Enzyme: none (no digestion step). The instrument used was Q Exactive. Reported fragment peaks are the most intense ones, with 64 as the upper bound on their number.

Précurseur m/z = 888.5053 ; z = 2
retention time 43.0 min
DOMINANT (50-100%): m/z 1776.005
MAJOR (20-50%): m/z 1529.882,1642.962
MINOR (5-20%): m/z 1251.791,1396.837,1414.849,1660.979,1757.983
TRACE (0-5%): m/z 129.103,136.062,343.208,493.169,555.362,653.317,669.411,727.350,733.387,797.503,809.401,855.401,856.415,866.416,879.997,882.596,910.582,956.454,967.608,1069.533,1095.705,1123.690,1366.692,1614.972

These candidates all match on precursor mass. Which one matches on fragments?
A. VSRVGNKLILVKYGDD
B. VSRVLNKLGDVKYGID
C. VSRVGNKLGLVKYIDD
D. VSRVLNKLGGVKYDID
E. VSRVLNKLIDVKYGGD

Candidate D.

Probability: 0.99
Identified fragments:
* 343.208 = b3
* 555.362 = b5
* 653.317 = y5
* 669.411 = b6
* 797.503 = b7
* 809.401 = y7
* 866.416 = y8
* 879.997 = precursor-NH3 2+
* 910.582 = b8
* 967.608 = b9
* 1095.705 = a11
* 1123.690 = b11
* 1251.791 = b12
* 1396.837 = b13-H2O
* 1414.849 = b13
* 1529.882 = b14
* 1614.972 = a15
* 1642.962 = b15
* 1776.005 = precursor